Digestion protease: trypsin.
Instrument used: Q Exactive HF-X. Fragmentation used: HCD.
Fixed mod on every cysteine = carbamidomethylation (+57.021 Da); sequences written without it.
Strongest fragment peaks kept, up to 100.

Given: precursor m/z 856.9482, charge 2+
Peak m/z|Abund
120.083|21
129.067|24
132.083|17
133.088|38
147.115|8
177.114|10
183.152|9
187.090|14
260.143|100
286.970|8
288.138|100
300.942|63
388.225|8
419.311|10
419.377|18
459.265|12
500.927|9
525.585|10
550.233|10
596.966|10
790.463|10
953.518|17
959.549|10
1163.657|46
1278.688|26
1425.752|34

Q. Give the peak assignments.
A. y1 +K 147.115; y4 +GSP 388.225; y5 +A 459.265; y8 +FAL 790.463; y9 +Y 953.518; y11 +PI 1163.657; y12 +D 1278.688; y13 +F 1425.752; b2 +TW 288.138; b4 +FD 550.233; a2 260.143; internal-AG 129.067; F immonium 120.083

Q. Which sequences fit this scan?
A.
1. TWFDPIYFALAGSPK - 99%